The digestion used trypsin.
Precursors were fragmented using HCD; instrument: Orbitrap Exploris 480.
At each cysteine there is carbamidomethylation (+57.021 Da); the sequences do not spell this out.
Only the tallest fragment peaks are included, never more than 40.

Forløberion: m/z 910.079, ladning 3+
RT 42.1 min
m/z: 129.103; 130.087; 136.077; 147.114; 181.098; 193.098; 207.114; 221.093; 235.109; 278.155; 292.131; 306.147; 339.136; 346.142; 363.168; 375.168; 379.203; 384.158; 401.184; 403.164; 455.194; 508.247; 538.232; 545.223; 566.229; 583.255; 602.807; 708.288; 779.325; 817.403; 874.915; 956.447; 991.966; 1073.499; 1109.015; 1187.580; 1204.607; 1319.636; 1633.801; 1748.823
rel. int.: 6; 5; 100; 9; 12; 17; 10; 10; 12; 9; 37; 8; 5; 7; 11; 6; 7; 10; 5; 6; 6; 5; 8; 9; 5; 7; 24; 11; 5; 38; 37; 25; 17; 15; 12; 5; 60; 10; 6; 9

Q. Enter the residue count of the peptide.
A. 24 residues in total.

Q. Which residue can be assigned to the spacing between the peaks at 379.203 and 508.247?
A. Measured gap 129.044 versus residue mass 129.043: a match to glutamate (E).

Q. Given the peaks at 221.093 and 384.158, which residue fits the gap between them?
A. The gap amounts to 163.065; the matching residue is tyrosine (Y) at residue mass 163.063.

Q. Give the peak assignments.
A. 147.11 [y1], 278.16 [y2], 379.20 [y3], 508.25 [y4], 1204.61 [y10], 602.81 [y10++], 1319.64 [y11], 1633.80 [y15], 817.40 [y15++], 1748.82 [y16], 874.92 [y16++], 956.45 [y17++], 991.97 [y18++], 1073.50 [y19++], 1109.02 [y20++], 221.09 [b2], 384.16 [b3], 583.26 [b5], 129.10 [y1-H2O], 130.09 [y1-NH3], 181.10 [y3-H2O++], 1187.58 [y10-NH3], 566.23 [b5-NH3], 193.10 [a2], 207.11 [internal AY-CO], 235.11 [internal AY], 292.13 [internal YQ], 306.15 [internal AYA], 363.17 [internal YQA], 455.19 [internal YYQ], 136.08 [imm(Y)]

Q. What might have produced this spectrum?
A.
- GYYQAYAYN[Deamidated]GGSLDPNTRVEETMK 99%

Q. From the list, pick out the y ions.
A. y1, y2, y3, y4, y10, y11, y15, y16, y17, y18, y19 and y20.

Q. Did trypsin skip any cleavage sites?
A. The enzyme failed to cut after R18, giving a count of 1.

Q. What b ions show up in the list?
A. b2, b3 and b5.

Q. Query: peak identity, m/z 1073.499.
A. The ion y19++ accounts for m/z 1073.499: the last 19 residues (YAYNGGSLDPNTRVEETMK), charge 2+.